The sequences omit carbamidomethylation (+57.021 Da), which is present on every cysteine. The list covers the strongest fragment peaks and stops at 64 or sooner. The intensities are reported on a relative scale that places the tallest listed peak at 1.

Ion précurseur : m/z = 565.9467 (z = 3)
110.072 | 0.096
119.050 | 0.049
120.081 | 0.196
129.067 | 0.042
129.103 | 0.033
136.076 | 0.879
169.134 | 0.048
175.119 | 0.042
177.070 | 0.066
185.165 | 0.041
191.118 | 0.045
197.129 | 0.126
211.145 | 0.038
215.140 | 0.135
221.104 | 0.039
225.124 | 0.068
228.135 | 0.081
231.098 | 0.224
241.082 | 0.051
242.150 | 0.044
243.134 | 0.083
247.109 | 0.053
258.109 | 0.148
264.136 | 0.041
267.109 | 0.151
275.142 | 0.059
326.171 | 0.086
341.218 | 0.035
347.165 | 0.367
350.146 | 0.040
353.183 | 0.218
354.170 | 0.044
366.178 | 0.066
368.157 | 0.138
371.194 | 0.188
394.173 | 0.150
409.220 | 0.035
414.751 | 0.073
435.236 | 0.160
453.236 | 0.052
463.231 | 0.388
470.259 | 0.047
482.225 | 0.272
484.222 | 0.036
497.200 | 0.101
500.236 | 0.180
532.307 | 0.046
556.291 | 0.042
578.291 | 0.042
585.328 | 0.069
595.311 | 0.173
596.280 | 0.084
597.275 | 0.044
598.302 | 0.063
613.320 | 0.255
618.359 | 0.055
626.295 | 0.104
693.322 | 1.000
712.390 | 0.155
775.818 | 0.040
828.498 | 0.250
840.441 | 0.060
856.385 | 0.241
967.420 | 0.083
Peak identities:
231.10,y2 +PD
368.16,y3 +H
497.20,y4 +E
693.32,y6 +PV
347.17,y6^2
856.39,y7 +Y
243.13,b2 +EL
371.19,b3 +Q
500.24,b4 +E
613.32,b5 +L
712.39,b6 +V
840.44,b7 +Q
350.15,y3-H2O
967.42,y8-NH3
225.12,b2-H2O
353.18,b3-H2O
354.17,b3-NH3
482.23,b4-H2O
595.31,b5-H2O
215.14,a2
585.33,a5
169.13,int. PV-CO
197.13,int. PV
228.14,int. VQ
242.15,int. LQ
258.11,int. QE
267.11,int. EH
326.17,int. PVE
341.22,int. LVQ
366.18,int. VEH
463.23,int. PVEH
470.26,int. QELV
110.07,immonium H
136.08,immonium Y
Assignment: ELQELVQYPVEHPD (confident, 99%)
Formula: C76H114N18O26 | Calculated mass: 1694.8152 Da | Share of listed intensity explained: 75% | Backbone bonds with an ion: 10 of 13 | Protein: Transitional endoplasmic reticulum ATPase (VCP, P55072) | Position in protein: 488-501 | Measured neutral mass: 1694.818 Da | Stretches of unproven order: E1-L2, P9-V10, P13-D14

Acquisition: Sample organism: Homo sapiens. The spectra were recorded with HCD fragmentation.